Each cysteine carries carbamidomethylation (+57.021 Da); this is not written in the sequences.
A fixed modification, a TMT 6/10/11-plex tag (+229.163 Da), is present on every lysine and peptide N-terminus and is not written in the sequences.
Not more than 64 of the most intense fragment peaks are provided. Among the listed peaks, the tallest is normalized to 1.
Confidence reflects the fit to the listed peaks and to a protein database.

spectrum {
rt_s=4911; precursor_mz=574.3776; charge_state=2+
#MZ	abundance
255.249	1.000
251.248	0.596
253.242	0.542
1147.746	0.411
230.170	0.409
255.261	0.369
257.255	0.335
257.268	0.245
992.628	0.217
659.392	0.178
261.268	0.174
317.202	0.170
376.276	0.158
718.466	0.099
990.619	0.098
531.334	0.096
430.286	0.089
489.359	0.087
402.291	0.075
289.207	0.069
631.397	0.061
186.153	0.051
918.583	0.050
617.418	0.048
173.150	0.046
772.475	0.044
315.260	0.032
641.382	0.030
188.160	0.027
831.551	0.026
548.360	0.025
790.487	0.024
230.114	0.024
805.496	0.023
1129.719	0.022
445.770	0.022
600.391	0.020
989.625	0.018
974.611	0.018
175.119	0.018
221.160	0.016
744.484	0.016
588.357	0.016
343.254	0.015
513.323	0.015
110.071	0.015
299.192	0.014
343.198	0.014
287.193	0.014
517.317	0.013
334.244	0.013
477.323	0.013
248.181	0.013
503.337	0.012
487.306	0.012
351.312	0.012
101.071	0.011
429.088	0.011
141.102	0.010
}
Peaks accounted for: y1 +K = 376.28, y2 +I = 489.36, y5 +SAA = 718.47, y6 +S = 805.50, b1 +I = 343.25, b2 +S = 430.29, b3 +S = 517.32, b4 +A = 588.36, b5 +A = 659.39, b6 +I = 772.48, b5-H2O = 641.38, a1 = 315.26, a2 = 402.29, a5 = 631.40, a6 = 744.48, parent = 1147.75, intact tag = 230.17
Interpretation: ISSAAIK [90%]
Elemental formula: C46[13C]8H96N10[15N]2O14
Calculated mass: 1146.7378 Da
Share of listed intensity explained: 28%
Backbone bonds with an ion: 6 of 6
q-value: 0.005
From protein: Pyrroline-5-carboxylate reductase (A0A3Q2CUP6)
Residues: 277-283
Organism: Cyprinodon variegatus
Measured neutral mass: 1146.741 Da
Residues the ladder does not order: none

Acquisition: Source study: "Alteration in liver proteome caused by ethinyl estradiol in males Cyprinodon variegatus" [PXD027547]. The sample was obtained from Cyprinodon variegatus. The sample: run type: fraction series; material: liver; sex: male; TMT mix: 5 ethinyl estradiol 100 ng/L pools and 5 solvent control (DMSO) pools; time: 7 days exposure. Enzymatic digestion was performed using trypsin. The measurements were made on LTQ Orbitrap Elite.